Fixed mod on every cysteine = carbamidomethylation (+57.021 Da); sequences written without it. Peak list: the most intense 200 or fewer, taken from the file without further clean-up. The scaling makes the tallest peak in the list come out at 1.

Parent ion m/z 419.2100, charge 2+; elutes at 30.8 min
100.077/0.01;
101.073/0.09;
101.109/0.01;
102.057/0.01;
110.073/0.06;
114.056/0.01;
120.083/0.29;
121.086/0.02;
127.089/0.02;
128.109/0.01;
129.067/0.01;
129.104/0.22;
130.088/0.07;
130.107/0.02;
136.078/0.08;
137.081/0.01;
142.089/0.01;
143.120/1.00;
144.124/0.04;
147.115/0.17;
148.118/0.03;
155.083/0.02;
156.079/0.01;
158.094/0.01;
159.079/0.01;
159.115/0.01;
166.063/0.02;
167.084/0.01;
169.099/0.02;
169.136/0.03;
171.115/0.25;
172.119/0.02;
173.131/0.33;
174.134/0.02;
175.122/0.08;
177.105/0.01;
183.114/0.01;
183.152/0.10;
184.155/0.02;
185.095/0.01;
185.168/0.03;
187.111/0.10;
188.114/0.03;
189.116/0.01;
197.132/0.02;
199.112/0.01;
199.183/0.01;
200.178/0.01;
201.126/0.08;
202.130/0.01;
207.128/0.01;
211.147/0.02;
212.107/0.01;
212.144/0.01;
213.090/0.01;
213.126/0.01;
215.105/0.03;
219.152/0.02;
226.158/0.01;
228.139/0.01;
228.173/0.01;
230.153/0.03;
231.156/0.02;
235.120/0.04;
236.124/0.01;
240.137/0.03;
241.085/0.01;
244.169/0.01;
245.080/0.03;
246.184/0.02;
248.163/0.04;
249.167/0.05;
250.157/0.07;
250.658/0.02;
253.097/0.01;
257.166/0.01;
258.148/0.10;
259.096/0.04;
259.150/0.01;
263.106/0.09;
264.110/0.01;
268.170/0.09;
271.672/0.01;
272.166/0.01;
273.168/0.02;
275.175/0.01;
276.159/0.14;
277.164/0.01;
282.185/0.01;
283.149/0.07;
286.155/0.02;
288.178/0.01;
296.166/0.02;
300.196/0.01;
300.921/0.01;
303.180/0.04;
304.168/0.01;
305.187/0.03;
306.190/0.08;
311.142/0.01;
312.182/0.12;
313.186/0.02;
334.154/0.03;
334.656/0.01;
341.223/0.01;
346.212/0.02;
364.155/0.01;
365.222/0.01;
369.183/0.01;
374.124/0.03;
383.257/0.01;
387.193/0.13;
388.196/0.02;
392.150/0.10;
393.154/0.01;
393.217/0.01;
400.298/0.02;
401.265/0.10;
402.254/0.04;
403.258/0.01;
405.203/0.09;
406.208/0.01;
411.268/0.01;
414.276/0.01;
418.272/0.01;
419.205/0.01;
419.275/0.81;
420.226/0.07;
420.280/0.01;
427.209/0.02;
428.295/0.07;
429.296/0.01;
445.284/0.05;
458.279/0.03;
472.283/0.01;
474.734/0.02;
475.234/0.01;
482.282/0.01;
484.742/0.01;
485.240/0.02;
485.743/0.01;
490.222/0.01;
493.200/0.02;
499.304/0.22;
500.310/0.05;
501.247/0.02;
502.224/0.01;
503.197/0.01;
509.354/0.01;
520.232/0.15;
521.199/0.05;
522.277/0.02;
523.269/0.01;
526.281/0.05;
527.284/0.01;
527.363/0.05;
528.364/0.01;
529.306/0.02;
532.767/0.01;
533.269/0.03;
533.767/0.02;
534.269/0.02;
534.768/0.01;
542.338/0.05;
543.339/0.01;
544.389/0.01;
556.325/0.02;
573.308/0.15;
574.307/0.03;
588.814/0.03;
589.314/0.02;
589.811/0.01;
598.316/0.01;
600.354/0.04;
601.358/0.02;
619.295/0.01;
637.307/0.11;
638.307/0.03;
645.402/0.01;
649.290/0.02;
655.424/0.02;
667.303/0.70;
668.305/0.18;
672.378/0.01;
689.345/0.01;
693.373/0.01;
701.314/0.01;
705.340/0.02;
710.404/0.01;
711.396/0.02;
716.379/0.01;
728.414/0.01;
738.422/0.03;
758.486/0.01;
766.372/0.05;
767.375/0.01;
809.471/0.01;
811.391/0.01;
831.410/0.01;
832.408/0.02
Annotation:
  147.115 y1
  276.159 y2
  405.203 y3
  520.232 y4
  667.303 y5
  334.154 y5++
  766.372 y6
  171.115 b2
  129.104 y1-H2O
  130.088 y1-NH3
  258.148 y2-H2O
  387.193 y3-H2O
  502.224 y4-H2O
  649.290 y5-H2O
  143.120 a2
  241.085 internal EE-H2O
  245.080 internal DE
  259.096 internal EE
  263.106 internal FD
  374.124 internal DEE
  392.150 internal FDE
  521.199 internal FDEE
  101.109 imm(K)
  102.057 imm(E)
  120.083 imm(F)
  121.086 imm(F) M+1
  130.107 y1-H2O M+1
  144.124 a2 M+1
  148.118 y1 M+1
  172.119 b2 M+1
  259.150 y2-H2O M+1
  264.110 internal FD M+1
  277.164 y2 M+1
  334.656 y5++ M+1
  388.196 y3-H2O M+1
  393.154 internal FDE M+1
  406.208 y3 M+1
  668.305 y5 M+1
  767.375 y6 M+1
Peptide call: AVFDEEK
Confidence: 99%
Competing matches: none found
PTMs: none
Theoretical neutral mass: 836.3916 Da
Precursor mass error: +16.5 ppm
Share of listed intensity explained: 44%
Cleavages seen: 6 of 6
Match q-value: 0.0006
Neutral mass: 836.405 Da

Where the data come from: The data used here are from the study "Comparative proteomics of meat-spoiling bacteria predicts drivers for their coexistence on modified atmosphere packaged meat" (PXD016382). Sample conditions: material: bacterial cells; medium: meat simulation medium; time: exponential growth phase. enzyme=trypsin. Fragmentation by HCD; spectra measured on Q Exactive HF-X.